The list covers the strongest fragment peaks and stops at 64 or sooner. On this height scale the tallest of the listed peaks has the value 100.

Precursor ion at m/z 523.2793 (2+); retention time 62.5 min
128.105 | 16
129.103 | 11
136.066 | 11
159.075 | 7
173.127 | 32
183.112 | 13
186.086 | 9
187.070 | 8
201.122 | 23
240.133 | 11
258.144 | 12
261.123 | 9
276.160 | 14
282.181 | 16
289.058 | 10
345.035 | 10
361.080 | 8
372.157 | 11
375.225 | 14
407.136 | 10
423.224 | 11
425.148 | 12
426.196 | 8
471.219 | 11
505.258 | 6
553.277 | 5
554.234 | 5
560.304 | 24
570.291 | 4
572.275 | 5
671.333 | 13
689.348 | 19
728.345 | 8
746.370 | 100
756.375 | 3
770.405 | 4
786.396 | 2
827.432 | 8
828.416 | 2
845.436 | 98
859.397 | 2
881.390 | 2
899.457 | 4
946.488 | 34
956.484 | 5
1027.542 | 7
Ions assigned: 276.160 (y2), 375.225 (y3), 560.304 (y5), 689.348 (y6), 746.370 (y7), 845.436 (y8), 423.224 (y8^2+), 946.488 (y9), 201.122 (b2), 671.333 (b7), 770.405 (b8), 899.457 (b9), 129.103 (y1-18), 258.144 (y2-18), 827.432 (y8-18), 828.416 (y8-17), 183.112 (b2-18), 282.181 (b3-18), 173.127 (a2), 159.075 (internal GE-28), 186.086 (internal GQ), 187.070 (internal GE)
Call: VTVGEGQVEK, probability 0.99
Chemical formula: C44H76N12O17
Theoretical neutral mass: 1044.5451 Da
Share of listed intensity explained: 72%
Cleavages seen: 8 of 9
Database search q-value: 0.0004
Order not fixed by the main ion series: G6-Q7

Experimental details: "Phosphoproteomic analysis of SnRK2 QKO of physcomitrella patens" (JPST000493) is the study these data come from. The study looks for phosphoproteins that act downstream of SnRK2 protein kinases in abscisic acid (ABA) signalling in the moss Physcomitrella patens. Phosphoproteomes of a SnRK2 quadruple knockout mutant were measured by label-free LC-MS/MS, presumably alongside wild type. Recorded for this sample: organism: Physcomitrella patens. Protein cleavage by trypsin. Instrument = TripleTOF 5600.